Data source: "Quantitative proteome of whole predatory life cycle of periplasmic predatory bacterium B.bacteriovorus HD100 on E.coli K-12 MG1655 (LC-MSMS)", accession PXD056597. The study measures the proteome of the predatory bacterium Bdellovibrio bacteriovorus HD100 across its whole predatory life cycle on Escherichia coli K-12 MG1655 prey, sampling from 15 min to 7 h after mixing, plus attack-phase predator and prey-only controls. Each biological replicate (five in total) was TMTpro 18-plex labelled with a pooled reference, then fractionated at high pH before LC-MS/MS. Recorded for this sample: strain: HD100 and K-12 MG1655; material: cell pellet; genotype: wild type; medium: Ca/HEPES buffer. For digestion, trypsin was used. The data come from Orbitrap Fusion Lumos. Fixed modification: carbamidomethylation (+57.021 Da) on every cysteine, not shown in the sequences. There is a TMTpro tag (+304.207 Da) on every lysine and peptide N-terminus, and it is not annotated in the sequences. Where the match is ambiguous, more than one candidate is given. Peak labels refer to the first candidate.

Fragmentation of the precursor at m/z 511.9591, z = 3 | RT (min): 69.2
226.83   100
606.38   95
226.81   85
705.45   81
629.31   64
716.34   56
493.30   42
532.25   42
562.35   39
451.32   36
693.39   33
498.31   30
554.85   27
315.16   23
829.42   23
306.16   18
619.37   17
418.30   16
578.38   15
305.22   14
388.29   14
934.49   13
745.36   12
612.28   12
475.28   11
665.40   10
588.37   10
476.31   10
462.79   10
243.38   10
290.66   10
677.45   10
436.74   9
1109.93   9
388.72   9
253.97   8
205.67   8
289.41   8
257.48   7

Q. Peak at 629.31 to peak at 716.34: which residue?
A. For a gap of 87.03, the match is serine (S), with residue mass 87.03.

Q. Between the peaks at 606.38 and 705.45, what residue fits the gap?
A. Gap 99.07: valine (V), residue mass 99.07.

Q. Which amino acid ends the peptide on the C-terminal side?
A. It is arginine (R).

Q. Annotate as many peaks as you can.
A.
  306.16 y2+
  532.25 y4+
  629.31 y5+
  315.16 y5++
  716.34 y6+
  829.42 y7+
  493.30 b2+
  606.38 b3+
  705.45 b4+
  612.28 y5-NH3+
  475.28 b2-H2O+
  588.37 b3-H2O+
  578.38 a3+
  677.45 a4+
  305.22 cleaved tag

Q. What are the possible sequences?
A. TSLVISPPEMR 99%

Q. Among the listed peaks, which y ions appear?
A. y2, y4, y5, y6 and y7.